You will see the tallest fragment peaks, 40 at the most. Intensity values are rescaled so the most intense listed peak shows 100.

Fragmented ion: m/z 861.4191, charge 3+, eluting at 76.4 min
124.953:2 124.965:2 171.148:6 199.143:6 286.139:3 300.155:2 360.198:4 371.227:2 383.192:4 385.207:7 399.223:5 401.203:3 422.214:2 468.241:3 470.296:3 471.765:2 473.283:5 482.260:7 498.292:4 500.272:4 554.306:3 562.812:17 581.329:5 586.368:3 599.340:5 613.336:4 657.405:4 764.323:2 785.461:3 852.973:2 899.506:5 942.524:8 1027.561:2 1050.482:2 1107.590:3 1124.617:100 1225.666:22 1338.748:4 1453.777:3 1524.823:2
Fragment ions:
y10: 942.524
y10++: 471.765
b4: 422.214
b10: 1050.482
b14++: 764.323
Best match: HGVQPSESVESDQM[Oxidation]IPAGLATAVDK (60%); alternatively something unlisted (40%)
Another precursor seems to contribute: VVADLTPQNQALLNAR (2+), giving b2 199.143, y3 360.198, b4 385.207, y4 473.283, b5 498.292, y5 586.368, b6 599.340, y6 657.405, y7 785.461, y8 899.506, y9 1027.561, y10 1124.617, y11 1225.666, y12 1338.748, y13 1453.777

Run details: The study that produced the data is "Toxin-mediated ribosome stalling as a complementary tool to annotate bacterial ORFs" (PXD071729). Sample species: Mycobacterium tuberculosis H37Rv. enzyme=trypsin. Tandem mass spectra were obtained on Orbitrap Eclipse.